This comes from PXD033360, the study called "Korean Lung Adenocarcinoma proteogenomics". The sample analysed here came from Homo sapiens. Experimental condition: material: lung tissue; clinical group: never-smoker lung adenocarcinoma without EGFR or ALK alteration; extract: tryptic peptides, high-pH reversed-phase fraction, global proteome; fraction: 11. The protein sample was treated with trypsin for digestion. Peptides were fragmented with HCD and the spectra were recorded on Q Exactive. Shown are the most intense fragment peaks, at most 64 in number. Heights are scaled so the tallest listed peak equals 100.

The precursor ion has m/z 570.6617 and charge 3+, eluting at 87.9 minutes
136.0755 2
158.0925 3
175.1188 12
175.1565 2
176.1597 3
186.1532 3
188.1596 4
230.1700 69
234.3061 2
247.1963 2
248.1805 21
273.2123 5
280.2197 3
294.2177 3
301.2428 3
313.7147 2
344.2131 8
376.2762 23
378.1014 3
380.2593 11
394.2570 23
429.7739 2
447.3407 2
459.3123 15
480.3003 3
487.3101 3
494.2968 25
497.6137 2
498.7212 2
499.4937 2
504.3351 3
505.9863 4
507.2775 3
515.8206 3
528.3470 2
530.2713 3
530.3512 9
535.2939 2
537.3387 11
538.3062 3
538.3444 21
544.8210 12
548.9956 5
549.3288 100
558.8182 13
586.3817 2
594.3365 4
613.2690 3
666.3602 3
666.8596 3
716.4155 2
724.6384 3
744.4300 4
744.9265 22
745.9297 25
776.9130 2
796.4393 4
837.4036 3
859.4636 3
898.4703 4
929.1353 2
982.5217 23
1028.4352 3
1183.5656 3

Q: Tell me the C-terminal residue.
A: It is lysine (K).

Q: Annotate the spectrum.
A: tag ion = 230.1700 | b1^2 = 294.2177 | y1 = 376.2762 | b3^2 = 394.2570 | b4^2 = 429.7739 | y2-CH4SO = 459.3123 | b5^2 = 494.2968 | y3-CH4SO = 530.3512 | parent-CH4SO^3 = 549.3288 | b6^2 = 558.8182

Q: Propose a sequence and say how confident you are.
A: [+229.1629]-K[+229.1629]AEAEEAM[+15.9949]K[+229.1629] (firm, 99%)